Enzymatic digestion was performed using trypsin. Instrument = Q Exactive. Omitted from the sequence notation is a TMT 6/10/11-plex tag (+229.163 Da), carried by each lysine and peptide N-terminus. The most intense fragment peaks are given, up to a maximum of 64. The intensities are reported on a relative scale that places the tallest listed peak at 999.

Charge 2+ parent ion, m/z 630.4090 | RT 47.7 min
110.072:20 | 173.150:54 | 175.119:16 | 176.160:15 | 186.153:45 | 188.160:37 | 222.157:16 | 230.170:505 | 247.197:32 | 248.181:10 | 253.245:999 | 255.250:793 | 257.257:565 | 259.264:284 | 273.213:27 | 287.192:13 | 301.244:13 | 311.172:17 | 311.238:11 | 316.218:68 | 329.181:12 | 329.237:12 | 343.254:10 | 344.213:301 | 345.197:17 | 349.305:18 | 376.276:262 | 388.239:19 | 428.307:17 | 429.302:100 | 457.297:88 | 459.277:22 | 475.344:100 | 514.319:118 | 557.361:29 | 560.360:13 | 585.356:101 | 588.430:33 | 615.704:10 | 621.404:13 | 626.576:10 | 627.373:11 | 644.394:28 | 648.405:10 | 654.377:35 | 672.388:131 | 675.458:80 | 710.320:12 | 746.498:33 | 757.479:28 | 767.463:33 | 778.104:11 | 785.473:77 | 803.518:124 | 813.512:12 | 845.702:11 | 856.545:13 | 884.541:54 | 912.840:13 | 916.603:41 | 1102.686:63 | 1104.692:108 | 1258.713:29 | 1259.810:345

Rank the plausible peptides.
1) NIGASLVK, 99%

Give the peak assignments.
intact tag 230.17, p 1259.81, b1 344.21, y1 376.28, b5 672.39, y6 803.52, b3 514.32, b4 585.36, y2 475.34, a2 429.30, b2 457.30, y4 675.46, b6 785.47, a1 316.22, b7 884.54, y7 916.60, b5-H2O 654.38, b6-H2O 767.46, y3 588.43, y5 746.50, a4 557.36, a5 644.39, a6 757.48, p-H2O++ 621.40, a7 856.55, int. IGAS 329.18

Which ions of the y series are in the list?
y1, y2, y3, y4, y5, y6 and y7.

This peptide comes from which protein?
ABC transporter G member 36 (KIW84_011616, A0A9D5BFG6, Pisum sativum), residues 442 to 449; it is shared, with other genes numbering 9.